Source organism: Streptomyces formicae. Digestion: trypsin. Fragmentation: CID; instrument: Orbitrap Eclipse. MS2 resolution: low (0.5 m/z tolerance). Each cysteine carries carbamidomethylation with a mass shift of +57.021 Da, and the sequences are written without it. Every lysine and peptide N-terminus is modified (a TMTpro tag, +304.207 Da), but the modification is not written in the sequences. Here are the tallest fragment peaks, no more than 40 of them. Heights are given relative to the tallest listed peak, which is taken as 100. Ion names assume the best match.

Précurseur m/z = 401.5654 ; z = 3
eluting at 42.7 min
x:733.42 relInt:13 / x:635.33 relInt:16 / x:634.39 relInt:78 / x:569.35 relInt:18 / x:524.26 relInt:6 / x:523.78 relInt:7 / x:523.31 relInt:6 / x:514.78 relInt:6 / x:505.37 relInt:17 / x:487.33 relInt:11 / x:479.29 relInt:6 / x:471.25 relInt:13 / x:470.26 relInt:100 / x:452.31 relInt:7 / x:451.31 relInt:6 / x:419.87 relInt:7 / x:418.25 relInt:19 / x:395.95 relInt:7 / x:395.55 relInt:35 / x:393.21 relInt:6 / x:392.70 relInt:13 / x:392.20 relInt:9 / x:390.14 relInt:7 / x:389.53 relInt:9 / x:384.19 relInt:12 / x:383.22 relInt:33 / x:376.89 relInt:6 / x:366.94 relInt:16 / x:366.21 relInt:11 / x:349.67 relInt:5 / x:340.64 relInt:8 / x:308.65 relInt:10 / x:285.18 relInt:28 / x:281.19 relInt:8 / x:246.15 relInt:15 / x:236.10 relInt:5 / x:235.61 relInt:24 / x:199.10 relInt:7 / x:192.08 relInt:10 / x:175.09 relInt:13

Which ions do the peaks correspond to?
175.09 y1; 192.08 y3++; 235.61 y4++; 246.15 y2; 285.18 y5++; 340.64 y6-H2O++; 349.67 y6++; 366.21 y3-NH3; 383.22 y3; 384.19 y3 isotope; 395.55 prec-H2O+++; 418.25 b1; 452.31 y4-H2O; 470.26 y4; 471.25 y4 isotope; 479.29 b6++; 487.33 b2-H2O; 505.37 b2; 514.78 b7++; 569.35 y5; 634.39 b3; 635.33 b3 isotope; 733.42 b4

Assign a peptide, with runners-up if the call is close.
LSEVSHAR, 0.99

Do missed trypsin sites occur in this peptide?
Missed cleavages: none.

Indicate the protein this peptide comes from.
3-carboxymuconate cyclase (KY5_7795c, A0A291QMX2), residues 244 to 251.